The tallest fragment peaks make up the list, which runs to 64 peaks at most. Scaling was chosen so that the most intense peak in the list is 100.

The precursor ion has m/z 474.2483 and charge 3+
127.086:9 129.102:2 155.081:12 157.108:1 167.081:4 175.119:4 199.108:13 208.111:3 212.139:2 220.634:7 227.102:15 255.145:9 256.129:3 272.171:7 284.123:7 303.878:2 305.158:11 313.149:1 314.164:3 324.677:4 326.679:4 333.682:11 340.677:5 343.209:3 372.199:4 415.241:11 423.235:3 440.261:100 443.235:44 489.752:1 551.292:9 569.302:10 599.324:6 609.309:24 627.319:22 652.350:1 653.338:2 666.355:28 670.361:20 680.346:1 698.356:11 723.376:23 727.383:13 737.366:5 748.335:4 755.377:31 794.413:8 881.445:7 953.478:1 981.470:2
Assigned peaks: 127.086 [int(GP-CO)]; 155.081 [int(GP)]; 157.108 [y1-H2O+]; 175.119 [y1+]; 199.108 [int(PE-CO)]; 220.634 [y4++]; 227.102 [int(PE)]; 255.145 [y2-NH3+]; 256.129 [int(APS)]; 272.171 [y2+]; 284.123 [int(GPE)]; 305.158 [b7-H2O++]; 313.149 [int(SGAP)]; 314.164 [b7++]; 324.677 [y6-H2O++]; 333.682 [y6++]; 340.677 [b8-H2O++]; 343.209 [y3+]; 372.199 [b4+]; 415.241 [a5+]; 423.235 [y4-NH3+]; 440.261 [y4+]; 443.235 [b5+]; 489.752 [y10++]; 551.292 [y5-H2O+]; 569.302 [y5+]; 599.324 [a7+]; 609.309 [b7-H2O+]; 627.319 [b7+]; 666.355 [y6+]; 670.361 [a8+]; 680.346 [b8-H2O+]; 698.356 [b8+]; 723.376 [y7+]; 727.383 [a9+]; 737.366 [b9-H2O+]; 755.377 [b9+]; 794.413 [y8+]; 881.445 [y9+]; 953.478 [a11+]; 981.470 [b11+]
Candidate: RASGAPSAGPEPAPR
Posterior probability: 99%
Molecular formula: C59H97N21O20 | Monoisotopic mass: 1419.7219 Da | Precursor mass error: +0.8 ppm | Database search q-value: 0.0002 | Protein: Perilipin-1 (PLIN1, O60240) | Protein positions: 434-448 | Observed mass: 1419.723 Da | Residues the ladder does not order: R1-G4

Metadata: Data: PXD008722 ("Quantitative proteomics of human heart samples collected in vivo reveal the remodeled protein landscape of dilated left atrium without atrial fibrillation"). Material from Homo sapiens was analysed. Recorded for this sample: material: right atrium biopsy; clinical group: mitral valve regurgitation; fraction: 11. The proteins were cleaved with trypsin. Fragmentation was carried out by HCD, with Q Exactive as the instrument.